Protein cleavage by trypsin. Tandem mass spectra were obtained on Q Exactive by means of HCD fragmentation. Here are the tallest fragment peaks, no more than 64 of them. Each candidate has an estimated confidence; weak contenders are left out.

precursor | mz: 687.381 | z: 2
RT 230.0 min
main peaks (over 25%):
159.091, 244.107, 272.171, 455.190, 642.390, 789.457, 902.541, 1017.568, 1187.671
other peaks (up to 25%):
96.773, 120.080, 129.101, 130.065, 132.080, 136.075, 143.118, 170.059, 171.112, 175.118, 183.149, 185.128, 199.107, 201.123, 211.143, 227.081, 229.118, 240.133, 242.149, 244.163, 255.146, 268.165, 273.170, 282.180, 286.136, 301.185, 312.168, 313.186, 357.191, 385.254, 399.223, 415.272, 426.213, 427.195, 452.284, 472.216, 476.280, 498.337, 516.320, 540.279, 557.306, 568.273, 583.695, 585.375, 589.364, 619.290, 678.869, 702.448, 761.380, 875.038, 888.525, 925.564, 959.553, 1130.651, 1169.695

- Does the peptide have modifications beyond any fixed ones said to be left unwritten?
  No modifications to list.

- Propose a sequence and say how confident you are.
  WGLDLFGSLLPR
Match probability: 0.99

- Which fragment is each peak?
  175.118 is y1+, 272.171 is y2+, 385.254 is y3+, 498.337 is y4+, 585.375 is y5+, 642.390 is y6+, 789.457 is y7+, 902.541 is y8+, 1017.568 is y9+, 1130.651 is y10+, 1187.671 is y11+, 244.107 is b2+, 357.191 is b3+, 472.216 is b4+, 255.146 is y2-NH3+, 313.186 is y6-NH3++, 678.869 is p-NH3++, 143.118 is internal-GL-CO, 171.112 is internal-GL, 183.149 is internal-LP-CO, 201.123 is internal-SL, 211.143 is internal-LP, 229.118 is internal-LD, 399.223 is internal-GLDL, 120.080 is imm. F, 159.091 is imm. W

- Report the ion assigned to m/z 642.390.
  The ion y6+ gives the peak at m/z 642.390; it corresponds to the last 6 residues (GSLLPR), charge 1+.